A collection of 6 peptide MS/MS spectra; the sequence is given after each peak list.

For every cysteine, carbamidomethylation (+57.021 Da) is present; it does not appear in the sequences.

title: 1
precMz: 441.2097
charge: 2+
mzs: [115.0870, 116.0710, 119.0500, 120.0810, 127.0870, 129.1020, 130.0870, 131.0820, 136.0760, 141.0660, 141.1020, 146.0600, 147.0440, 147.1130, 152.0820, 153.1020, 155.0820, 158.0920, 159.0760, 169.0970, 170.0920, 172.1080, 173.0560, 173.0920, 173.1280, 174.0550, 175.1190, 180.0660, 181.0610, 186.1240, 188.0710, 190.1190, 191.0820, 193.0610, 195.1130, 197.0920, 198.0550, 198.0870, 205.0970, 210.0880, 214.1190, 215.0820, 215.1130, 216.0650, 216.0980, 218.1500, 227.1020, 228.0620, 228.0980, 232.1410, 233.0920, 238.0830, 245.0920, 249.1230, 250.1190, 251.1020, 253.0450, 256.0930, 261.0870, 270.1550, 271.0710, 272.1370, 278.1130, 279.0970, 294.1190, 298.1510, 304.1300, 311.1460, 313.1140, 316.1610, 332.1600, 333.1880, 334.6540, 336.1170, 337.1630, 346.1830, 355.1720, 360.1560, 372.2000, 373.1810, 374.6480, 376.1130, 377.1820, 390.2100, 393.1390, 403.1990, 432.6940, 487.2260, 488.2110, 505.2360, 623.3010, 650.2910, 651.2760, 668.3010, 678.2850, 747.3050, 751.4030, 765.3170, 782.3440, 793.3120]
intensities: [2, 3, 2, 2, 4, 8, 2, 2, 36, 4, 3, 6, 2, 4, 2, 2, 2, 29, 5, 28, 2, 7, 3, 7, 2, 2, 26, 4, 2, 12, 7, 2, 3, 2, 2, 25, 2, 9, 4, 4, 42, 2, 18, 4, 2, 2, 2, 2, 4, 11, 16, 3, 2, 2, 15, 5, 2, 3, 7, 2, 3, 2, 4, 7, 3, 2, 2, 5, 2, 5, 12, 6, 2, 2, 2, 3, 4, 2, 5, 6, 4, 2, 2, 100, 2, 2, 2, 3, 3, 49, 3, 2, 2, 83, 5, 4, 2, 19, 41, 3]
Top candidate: VNYDGTGR (almost certain)
Calculated mass: 880.4039 Da | Error: +1.1 ppm | Backbone bonds with an ion: 7 of 7 | Protein: Low-density lipoprotein receptor-related protein 4 (MGAL_10B056357, A0A8B6F3V9) | Organism: Mytilus galloprovincialis
Assigned peaks:
  175.1190 y1
  232.1410 y2
  333.1880 y3
  390.2100 y4
  505.2360 y5
  668.3010 y6
  334.6540 y6^2+
  782.3440 y7
  214.1190 b2
  377.1820 b3
  158.0920 y1-17
  215.1130 y2-17
  316.1610 y3-17
  372.2000 y4-18
  373.1810 y4-17
  487.2260 y5-18
  488.2110 y5-17
  651.2760 y6-17
  765.3170 y7-17
  197.0920 b2-17
  360.1560 b3-17
  186.1240 a2
  432.6940 prec-17^2+
  131.0820 internal GT-28
  141.0660 internal GT-18
  159.0760 internal GT
  173.0560 internal DG
  198.0870 internal GTG-18
  216.0980 internal GTG
  250.1190 internal NY-28
  251.1020 internal YD-28
  278.1130 internal NY
  279.0970 internal YD
  336.1170 internal YDG
  393.1390 internal NYD
  136.0760 imm(Y)

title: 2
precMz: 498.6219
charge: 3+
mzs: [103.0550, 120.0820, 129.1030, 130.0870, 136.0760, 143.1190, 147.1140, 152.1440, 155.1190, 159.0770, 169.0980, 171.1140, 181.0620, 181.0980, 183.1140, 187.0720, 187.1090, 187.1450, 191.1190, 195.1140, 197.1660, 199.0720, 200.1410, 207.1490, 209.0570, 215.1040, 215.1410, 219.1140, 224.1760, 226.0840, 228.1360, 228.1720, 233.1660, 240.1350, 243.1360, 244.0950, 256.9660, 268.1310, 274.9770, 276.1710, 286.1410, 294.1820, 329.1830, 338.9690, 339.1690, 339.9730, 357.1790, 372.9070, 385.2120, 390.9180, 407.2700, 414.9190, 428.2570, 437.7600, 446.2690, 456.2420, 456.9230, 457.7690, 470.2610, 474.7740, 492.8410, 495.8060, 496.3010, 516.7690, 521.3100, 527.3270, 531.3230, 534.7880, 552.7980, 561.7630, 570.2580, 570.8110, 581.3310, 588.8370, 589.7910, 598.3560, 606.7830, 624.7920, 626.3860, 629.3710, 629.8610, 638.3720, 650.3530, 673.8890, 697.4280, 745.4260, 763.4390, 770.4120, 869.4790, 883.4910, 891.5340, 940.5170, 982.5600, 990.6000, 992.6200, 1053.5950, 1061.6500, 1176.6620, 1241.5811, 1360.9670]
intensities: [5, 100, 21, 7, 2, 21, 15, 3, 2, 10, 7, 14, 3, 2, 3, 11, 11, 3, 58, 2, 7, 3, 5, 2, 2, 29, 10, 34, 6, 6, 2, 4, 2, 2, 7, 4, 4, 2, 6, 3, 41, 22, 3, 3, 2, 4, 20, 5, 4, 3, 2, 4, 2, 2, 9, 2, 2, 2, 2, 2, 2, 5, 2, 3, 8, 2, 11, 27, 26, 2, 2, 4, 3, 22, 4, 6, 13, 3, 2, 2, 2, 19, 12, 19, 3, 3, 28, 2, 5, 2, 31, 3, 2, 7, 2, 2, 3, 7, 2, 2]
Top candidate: FAVDAVKLENLFK (almost certain)
Calculated mass: 1492.8290 Da | Error: +10.0 ppm | Backbone bonds with an ion: 12 of 12 | Protein: Transaldolase (MGAL_10B014335, A0A8B6FQW6) | Organism: Mytilus galloprovincialis
Assigned peaks:
  147.1140 y1
  294.1820 y2
  407.2700 y3
  521.3100 y4
  650.3530 y5
  763.4390 y6
  891.5340 y7
  446.2690 y7^2+
  990.6000 y8
  495.8060 y8^2+
  1061.6500 y9
  531.3230 y9^2+
  1176.6620 y10
  588.8370 y10^2+
  638.3720 y11^2+
  673.8890 y12^2+
  219.1140 b2
  129.1030 y1-18
  130.0870 y1-17
  276.1710 y2-18
  745.4260 y6-18
  437.7600 y7-17^2+
  629.3710 y11-18^2+
  629.8610 y11-17^2+
  191.1190 a2
  143.1190 internal AV-28
  159.0770 internal DA-28
  171.1140 internal AV
  187.0720 internal DA
  187.1090 internal VD-28
  200.1410 internal NL-28
  215.1040 internal VD
  215.1410 internal LE-28
  226.0840 internal EN-18
  228.1360 internal NL
  228.1720 internal VK
  243.1360 internal LE
  244.0950 internal EN
  286.1410 internal AVD
  339.1690 internal LEN-18
  357.1790 internal LEN
  385.2120 internal VDAV
  470.2610 internal LENL
  120.0820 imm(F)

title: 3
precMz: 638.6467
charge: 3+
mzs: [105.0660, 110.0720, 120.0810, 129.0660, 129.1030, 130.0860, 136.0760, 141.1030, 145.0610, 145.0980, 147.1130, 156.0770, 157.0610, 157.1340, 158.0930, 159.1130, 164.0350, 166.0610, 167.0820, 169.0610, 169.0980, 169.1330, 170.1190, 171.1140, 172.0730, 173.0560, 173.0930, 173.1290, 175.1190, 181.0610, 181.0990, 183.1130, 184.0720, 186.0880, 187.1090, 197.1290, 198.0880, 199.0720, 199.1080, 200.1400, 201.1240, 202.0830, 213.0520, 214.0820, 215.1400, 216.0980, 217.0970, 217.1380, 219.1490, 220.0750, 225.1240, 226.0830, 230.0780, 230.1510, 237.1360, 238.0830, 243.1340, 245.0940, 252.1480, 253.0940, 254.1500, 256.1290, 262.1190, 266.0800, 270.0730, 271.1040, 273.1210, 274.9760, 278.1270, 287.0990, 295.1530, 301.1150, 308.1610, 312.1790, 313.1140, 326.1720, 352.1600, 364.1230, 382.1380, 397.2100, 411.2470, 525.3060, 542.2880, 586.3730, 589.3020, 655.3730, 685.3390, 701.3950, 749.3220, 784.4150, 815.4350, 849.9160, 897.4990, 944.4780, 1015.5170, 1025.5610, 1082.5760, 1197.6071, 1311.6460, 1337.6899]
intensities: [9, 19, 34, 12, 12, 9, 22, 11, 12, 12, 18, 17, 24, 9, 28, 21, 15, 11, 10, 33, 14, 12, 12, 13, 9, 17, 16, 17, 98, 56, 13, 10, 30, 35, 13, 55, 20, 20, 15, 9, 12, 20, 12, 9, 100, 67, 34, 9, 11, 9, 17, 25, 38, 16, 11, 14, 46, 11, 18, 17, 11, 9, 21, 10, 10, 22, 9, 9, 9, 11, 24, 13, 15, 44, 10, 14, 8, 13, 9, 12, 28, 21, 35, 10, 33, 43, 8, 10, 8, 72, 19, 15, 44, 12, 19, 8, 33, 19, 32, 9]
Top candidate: SQGGSSVNDGQIELMVHR (almost certain)
Calculated mass: 1912.9061 Da | Error: +6.3 ppm | Backbone bonds with an ion: 13 of 17 | Protein: Lysosomal alpha-mannosidase (MGAL_10B083289, A0A8B6HS12) | Organism: Mytilus galloprovincialis
Assigned peaks:
  175.1190 y1
  312.1790 y2
  411.2470 y3
  542.2880 y4
  655.3730 y5
  784.4150 y6
  897.4990 y7
  1025.5610 y8
  1082.5760 y9
  1197.6071 y10
  1311.6460 y11
  849.9160 y16^2+
  216.0980 b2
  273.1210 b3
  158.0930 y1-17
  295.1530 y2-17
  198.0880 b2-18
  199.0720 b2-17
  313.1140 b4-17
  184.0720 internal GGS-18
  202.0830 internal GGS
  287.0990 internal NDG
  301.1150 internal DGQ
  110.0720 imm(H)

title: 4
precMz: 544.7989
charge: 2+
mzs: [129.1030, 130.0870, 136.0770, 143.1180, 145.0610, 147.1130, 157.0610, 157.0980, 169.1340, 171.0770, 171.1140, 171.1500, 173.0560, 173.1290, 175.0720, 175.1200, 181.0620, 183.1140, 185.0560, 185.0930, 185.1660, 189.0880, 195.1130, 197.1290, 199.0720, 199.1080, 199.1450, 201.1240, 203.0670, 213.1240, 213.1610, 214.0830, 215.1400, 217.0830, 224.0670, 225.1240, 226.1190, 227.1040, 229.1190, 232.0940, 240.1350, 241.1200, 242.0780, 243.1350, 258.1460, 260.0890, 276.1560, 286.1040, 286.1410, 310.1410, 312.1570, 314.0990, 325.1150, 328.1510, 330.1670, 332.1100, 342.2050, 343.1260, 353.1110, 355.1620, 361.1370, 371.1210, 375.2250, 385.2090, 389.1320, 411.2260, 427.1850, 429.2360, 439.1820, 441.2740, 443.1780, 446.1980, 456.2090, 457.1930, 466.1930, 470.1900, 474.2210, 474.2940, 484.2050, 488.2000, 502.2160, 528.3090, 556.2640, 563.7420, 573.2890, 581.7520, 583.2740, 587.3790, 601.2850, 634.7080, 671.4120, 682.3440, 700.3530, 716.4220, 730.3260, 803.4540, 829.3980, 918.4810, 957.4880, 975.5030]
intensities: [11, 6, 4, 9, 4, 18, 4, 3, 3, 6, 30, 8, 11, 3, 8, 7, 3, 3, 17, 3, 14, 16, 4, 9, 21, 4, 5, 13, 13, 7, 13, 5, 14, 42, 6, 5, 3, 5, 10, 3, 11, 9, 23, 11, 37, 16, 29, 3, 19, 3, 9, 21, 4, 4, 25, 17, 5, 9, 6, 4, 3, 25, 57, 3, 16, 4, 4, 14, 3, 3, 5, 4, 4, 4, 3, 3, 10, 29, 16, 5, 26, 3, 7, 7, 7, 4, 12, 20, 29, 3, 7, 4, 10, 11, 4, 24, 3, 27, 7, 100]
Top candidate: IGDSELVVEK (almost certain)
Calculated mass: 1087.5761 Da | Error: +6.6 ppm | Backbone bonds with an ion: 9 of 9 | Protein: Nucleolin (MGAL_10B047439, A0A8B6EPX2) | Organism: Mytilus galloprovincialis
Assigned peaks:
  147.1130 y1
  276.1560 y2
  375.2250 y3
  474.2940 y4
  587.3790 y5
  716.4220 y6
  803.4540 y7
  918.4810 y8
  975.5030 y9
  171.1140 b2
  286.1410 b3
  502.2160 b5
  129.1030 y1-18
  130.0870 y1-17
  957.4880 y9-18
  355.1620 b4-18
  484.2050 b5-18
  143.1180 a2
  258.1460 a3
  474.2210 a5
  145.0610 internal GD-28
  171.1500 internal VV-28
  173.0560 internal GD
  175.0720 internal DS-28
  185.0560 internal DS-18
  185.1660 internal LV-28
  189.0880 internal SE-28
  199.0720 internal SE-18
  199.1450 internal VV
  201.1240 internal VE-28
  203.0670 internal DS
  213.1610 internal LV
  215.1400 internal EL-28
  217.0830 internal SE
  225.1240 internal EL-18
  229.1190 internal VE
  242.0780 internal GDS-18
  243.1350 internal EL
  260.0890 internal GDS
  312.1570 internal SEL-18
  314.0990 internal DSE-18
  330.1670 internal SEL
  332.1100 internal DSE
  342.2050 internal ELV
  389.1320 internal GDSE
  429.2360 internal SELV
  441.2740 internal ELVV

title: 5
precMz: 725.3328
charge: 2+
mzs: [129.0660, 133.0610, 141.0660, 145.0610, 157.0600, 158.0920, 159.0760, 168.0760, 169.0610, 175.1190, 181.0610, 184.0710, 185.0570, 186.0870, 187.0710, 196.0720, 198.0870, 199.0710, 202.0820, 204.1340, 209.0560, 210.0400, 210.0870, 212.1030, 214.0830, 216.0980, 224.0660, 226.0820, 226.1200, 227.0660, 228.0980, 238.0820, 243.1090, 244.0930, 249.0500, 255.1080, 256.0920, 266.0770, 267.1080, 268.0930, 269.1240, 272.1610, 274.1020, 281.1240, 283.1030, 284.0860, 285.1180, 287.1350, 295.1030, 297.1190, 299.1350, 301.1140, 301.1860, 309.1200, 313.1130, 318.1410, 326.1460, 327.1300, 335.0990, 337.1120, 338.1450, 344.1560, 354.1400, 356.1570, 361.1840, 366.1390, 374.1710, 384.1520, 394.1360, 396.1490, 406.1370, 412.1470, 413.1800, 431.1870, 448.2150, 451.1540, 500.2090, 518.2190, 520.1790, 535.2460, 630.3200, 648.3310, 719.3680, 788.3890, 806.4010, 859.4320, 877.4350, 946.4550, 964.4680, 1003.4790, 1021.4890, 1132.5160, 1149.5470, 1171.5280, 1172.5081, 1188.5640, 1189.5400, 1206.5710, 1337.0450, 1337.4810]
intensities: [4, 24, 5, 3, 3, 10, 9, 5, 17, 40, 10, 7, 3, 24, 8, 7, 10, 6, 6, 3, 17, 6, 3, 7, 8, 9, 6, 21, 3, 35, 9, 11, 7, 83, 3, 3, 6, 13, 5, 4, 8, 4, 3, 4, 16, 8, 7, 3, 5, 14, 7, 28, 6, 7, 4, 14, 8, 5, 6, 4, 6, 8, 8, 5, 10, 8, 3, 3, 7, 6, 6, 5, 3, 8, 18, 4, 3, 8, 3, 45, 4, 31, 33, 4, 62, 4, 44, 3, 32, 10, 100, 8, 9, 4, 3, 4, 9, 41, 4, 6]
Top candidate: DQGQGSASALSSGER (almost certain)
Calculated mass: 1448.6492 Da | Error: +1.3 ppm | Backbone bonds with an ion: 12 of 14 | Protein: Glycogenin glucosyltransferase (MGAL_10B012400, A0A8B6HP07) | Organism: Mytilus galloprovincialis
Assigned peaks:
  175.1190 y1
  361.1840 y3
  448.2150 y4
  535.2460 y5
  648.3310 y6
  719.3680 y7
  806.4010 y8
  877.4350 y9
  964.4680 y10
  1021.4890 y11
  1149.5470 y12
  1206.5710 y13
  244.0930 b2
  301.1140 b3
  158.0920 y1-17
  287.1350 y2-17
  344.1560 y3-17
  431.1870 y4-17
  518.2190 y5-17
  630.3200 y6-18
  788.3890 y8-18
  859.4320 y9-18
  946.4550 y10-18
  1003.4790 y11-18
  1132.5160 y12-17
  1188.5640 y13-18
  1189.5400 y13-17
  226.0820 b2-18
  227.0660 b2-17
  283.1030 b3-18
  284.0860 b3-17
  412.1470 b4-17
  216.0980 a2
  141.0660 internal SA-18
  145.0610 internal GS
  159.0760 internal SA
  169.0610 internal GE-18
  186.0870 internal QG
  187.0710 internal GE
  243.1090 internal GQG
  256.0920 internal SGE-18
  272.1610 internal SAL
  274.1020 internal SGE

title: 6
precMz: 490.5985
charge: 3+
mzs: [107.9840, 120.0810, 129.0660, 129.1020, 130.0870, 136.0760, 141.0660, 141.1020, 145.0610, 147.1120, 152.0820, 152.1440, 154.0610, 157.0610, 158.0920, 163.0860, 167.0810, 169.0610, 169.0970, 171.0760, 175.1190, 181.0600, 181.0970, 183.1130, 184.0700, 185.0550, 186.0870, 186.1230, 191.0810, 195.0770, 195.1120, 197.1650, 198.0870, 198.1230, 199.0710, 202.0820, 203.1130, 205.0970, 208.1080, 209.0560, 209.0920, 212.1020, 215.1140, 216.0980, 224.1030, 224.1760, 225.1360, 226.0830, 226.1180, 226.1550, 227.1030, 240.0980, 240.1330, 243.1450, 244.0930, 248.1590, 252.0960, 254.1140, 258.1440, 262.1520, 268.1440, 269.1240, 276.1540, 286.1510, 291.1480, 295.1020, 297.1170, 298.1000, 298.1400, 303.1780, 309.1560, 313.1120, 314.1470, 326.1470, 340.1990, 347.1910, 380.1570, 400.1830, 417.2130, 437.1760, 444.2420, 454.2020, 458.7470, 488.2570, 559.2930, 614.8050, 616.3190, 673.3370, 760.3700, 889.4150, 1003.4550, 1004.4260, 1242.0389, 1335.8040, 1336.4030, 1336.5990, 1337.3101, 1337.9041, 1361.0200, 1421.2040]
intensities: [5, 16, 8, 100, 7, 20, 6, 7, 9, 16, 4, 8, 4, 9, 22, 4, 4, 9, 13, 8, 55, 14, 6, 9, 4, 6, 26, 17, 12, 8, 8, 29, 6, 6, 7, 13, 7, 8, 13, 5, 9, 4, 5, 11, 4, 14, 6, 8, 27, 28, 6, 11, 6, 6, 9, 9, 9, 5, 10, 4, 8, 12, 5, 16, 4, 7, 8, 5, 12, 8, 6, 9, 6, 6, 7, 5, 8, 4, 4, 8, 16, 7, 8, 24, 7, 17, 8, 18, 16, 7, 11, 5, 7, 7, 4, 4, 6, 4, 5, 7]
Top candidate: KLPKNESGGAGQQR (almost certain)
Calculated mass: 1468.7746 Da | Error: -0.7 ppm | Backbone bonds with an ion: 10 of 13 | Protein: small monomeric GTPase (MGAL_10B040381, A0A8B6H9Y1) | Organism: Mytilus galloprovincialis
Assigned peaks:
  175.1190 y1
  303.1780 y2
  488.2570 y4
  559.2930 y5
  616.3190 y6
  673.3370 y7
  760.3700 y8
  889.4150 y9
  1003.4550 y10
  614.8050 y12^2+
  158.0920 y1-17
  286.1510 y2-17
  224.1760 b2-18
  184.0700 internal SGG-18
  186.0870 internal GGA
  202.0820 internal SGG
  314.1470 internal GQQ
  340.1990 internal PKN

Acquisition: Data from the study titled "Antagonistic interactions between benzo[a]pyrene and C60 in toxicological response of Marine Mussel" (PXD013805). The analysed material came from Mytilus galloprovincialis. Experimental condition: material: digestive gland. The sample was digested using trypsin. The experiment used LTQ Orbitrap Velos as its mass spectrometer.